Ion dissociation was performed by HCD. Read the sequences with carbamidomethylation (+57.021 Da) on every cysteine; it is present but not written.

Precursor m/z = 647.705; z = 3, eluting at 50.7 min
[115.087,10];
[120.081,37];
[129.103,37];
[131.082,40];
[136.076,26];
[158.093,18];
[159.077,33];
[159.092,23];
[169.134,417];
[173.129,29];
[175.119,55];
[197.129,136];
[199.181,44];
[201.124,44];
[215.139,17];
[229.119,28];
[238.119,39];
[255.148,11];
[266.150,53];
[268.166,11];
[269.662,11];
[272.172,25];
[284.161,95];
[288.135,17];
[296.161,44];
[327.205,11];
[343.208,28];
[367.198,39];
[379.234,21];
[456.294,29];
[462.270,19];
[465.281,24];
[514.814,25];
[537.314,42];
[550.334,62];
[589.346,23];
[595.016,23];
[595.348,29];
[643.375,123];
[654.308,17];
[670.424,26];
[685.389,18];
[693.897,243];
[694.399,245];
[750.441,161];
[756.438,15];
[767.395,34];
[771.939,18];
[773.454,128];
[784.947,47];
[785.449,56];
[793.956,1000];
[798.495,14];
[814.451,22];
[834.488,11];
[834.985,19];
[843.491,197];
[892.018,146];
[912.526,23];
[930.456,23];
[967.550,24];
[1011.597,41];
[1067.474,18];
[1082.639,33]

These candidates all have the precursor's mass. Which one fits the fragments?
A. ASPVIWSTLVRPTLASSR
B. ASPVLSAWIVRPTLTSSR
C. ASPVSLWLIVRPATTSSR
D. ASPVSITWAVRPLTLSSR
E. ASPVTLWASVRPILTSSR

Which one? D, ASPVSITWAVRPLTLSSR. b and y ion matches: 6 for A, 6 for B, 8 for C, 13 for D and 8 for E.

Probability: 0.99
Peak annotations:
a2	131.082
y1-NH3	158.093
b2	159.077
immonium W	159.092
int PV-CO	169.134
int SI-CO	173.129
y1	175.119
int PV	197.129
int SI	201.124
int IT	215.139
b3-H2O	238.119
int SPV-H2O	266.150
int SPV	284.161
int TW	288.135
y4	462.270
y8 2+	465.281
y9 2+	514.814
y10 2+	550.334
y16 3+	595.016
y16 3+ 13C	595.348
y11 2+	643.375
y12-NH3 2+	685.389
y12 2+	693.897
y12 2+ 13C	694.399
y13 2+	750.441
y7	773.454
y14-H2O 2+	784.947
y14-NH3 2+	785.449
y14 2+	793.956
y15-H2O 2+	834.488
y15-NH3 2+	834.985
y15 2+	843.491
y16 2+	892.018
y8-NH3	912.526
y9-NH3	1011.597
y10-NH3	1082.639